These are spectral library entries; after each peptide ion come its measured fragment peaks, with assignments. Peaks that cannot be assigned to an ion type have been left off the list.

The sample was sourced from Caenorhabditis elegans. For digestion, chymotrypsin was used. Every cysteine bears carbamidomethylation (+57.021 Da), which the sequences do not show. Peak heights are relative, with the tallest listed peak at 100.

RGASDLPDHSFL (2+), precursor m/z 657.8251
(120.081,5.7) [imm(F)]
(207.088,2.4) [internal HS-H2O]
(207.113,10.8) [internal SF-CO]
(213.087,3.4) [internal PD]
(225.098,7.0) [internal HS]
(235.108,23.2) [internal SF]
(279.171,3.5) [y2+]
(350.146,3.7) [internal PDH]
(437.179,2.2) [internal PDHS]
(470.197,5.2) [b5-NH3+]
(485.251,4.5) [y4-H2O+]
(487.226,48.4) [b5+]
(503.261,3.3) [y4+]
(600.310,30.7) [b6+]
(715.341,3.6) [y6+]
(794.377,2.3) [b8-H2O+]
(795.364,5.6) [b8-NH3+]
(812.390,100.0) [b8+]
(828.424,3.0) [y7+]
(921.454,32.7) [a9+]
(931.439,7.4) [b9-H2O+]
(949.449,53.7) [b9+]
(1008.487,14.4) [a10+]
(1018.471,46.8) [b10-H2O+]
(1036.482,38.1) [b10+]
(1165.542,8.7) [b11-H2O+]
(1183.549,7.3) [b11+]
Estimated confidence: near certain, 99%

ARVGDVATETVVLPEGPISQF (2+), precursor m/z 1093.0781
(183.149,13.4) [internal LP-CO]
(199.108,3.6) [internal PE-CO]
(211.119,4.6) [b2-NH3+]
(211.144,6.0) [internal LP]
(216.098,22.7) [internal SQ]
(227.103,10.8) [internal PE]
(266.114,3.2) [internal PEG-H2O]
(268.165,6.0) [internal GPI]
(276.134,9.9) [y2-H2O+]
(284.124,16.0) [internal PEG]
(294.145,4.9) [y2+]
(298.176,3.9) [internal PIS]
(355.199,3.8) [internal GPIS]
(364.151,7.7) [y3-NH3+]
(381.177,9.5) [y3+]
(426.235,3.0) [internal PISQ]
(494.262,23.6) [y4+]
(499.263,32.9) [b5+]
(581.297,9.6) [internal PEGPIS]
(591.315,9.6) [y5+]
(648.337,11.1) [y6+]
(669.370,4.6) [b7+]
(770.417,3.0) [b8+]
(871.464,2.9) [a9+]
(874.433,28.5) [y8+]
(899.459,13.9) [b9+]
(972.513,4.9) [a10+]
(982.497,15.7) [b10-H2O+]
(987.516,7.4) [y9+]
(1000.509,12.2) [b10+]
(1071.581,29.6) [a11+]
(1081.569,4.8) [b11-H2O+]
(1099.575,24.4) [b11+]
(1170.650,51.0) [a12+]
(1198.646,60.3) [b12+]
(1283.734,100.0) [a13+]
(1311.728,81.8) [b13+]
(1509.829,15.0) [a15+]
(1537.822,22.9) [b15+]
(1566.848,6.9) [a16+]
(1594.844,15.5) [b16+]
Estimated confidence: near certain, 99%

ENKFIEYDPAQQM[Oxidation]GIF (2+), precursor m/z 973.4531
(166.086,15.7) [y1+]
(226.083,15.5) [b2-H2O+]
(261.160,15.4) [y2-H2O+]
(284.125,19.7) [internal DPA]
(297.156,73.0) [internal PAQ]
(318.149,57.8) [internal M[Oxidation]GI]
(333.123,16.9) [internal QM[Oxidation]G]
(354.178,44.4) [b3-H2O+]
(372.189,26.3) [b3+]
(390.205,22.0) [internal FIE]
(412.184,21.0) [internal DPAQ]
(425.216,40.6) [internal PAQQ]
(446.208,12.6) [internal QM[Oxidation]GI]
(483.233,26.3) [y4+]
(491.261,11.9) [a4+]
(501.247,100.0) [b4-H2O+]
(519.257,91.3) [b4+]
(572.251,11.7) [internal PAQQM[Oxidation]]
(614.331,31.6) [b5-H2O+]
(632.343,49.1) [b5+]
(906.436,14.5) [b7-H2O+]
(924.449,20.0) [b7+]
(1021.464,33.1) [b8-H2O+]
(1039.477,43.7) [b8+]
(1189.561,12.4) [b10-H2O+]
(1207.568,12.8) [b10+]
Estimated confidence: near certain, 99%